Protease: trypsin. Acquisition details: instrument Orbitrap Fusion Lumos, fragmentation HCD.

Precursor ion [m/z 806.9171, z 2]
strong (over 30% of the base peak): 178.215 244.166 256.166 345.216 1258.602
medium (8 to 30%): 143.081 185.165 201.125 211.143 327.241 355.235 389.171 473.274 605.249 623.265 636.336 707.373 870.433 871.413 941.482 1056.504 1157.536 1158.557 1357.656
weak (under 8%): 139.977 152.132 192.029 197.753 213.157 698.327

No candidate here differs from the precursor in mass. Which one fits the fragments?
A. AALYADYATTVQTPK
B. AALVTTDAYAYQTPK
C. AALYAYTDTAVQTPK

B

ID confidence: 0.99
Marked peaks: 256.166 b3, 1258.602 y11, 244.166 y2, 345.216 y3, 1056.504 y9, 941.482 y8, 1157.536 y10, 707.373 y6, 636.336 y5, 870.433 y7, 143.081 b2, 1357.656 y12, 389.171 internal-TTDA, 201.125 internal-VT, 473.274 y4, 327.241 a4, 355.235 b4